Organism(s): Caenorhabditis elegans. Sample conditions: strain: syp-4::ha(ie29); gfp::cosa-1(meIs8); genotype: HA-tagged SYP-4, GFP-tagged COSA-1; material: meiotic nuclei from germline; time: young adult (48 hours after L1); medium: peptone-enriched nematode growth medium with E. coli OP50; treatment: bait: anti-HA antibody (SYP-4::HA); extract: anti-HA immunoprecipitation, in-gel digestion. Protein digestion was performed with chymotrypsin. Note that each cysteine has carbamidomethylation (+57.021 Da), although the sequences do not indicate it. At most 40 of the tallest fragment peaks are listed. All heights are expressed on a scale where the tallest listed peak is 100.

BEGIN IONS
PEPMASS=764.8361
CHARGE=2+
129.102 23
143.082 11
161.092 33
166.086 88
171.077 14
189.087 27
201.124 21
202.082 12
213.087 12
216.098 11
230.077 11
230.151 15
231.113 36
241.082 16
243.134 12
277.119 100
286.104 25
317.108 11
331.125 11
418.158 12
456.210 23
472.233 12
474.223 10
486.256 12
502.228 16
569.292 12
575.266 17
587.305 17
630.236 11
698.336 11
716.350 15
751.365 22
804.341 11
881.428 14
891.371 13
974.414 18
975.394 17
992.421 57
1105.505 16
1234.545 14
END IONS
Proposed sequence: TSDNTETKDIEEF (prob. 99%)
Mods: none; Elemental formula: C63H97N15O29; Monoisotopic mass: 1527.6577 Da; Precursor error: -0.0 ppm; Share of listed intensity explained: 66%; Protein's organism: Caenorhabditis elegans; Neutral mass: 1527.658 Da
Annotation:
y1: 166.086
y7: 881.428
b2: 189.087
b4: 418.158
b9: 992.421
b10: 1105.505
b11: 1234.545
y2-H2O: 277.119
b2-H2O: 171.077
b3-H2O: 286.104
b6-H2O: 630.236
b9-H2O: 974.414
b9-NH3: 975.394
a2: 161.092
internal-DN-CO: 202.082
internal-NT: 216.098
internal-DN: 230.077
internal-TK: 230.151
internal-IE: 243.134
internal-SDN: 317.108
internal-DNT: 331.125
internal-ETKD: 474.223
internal-KDIE: 486.256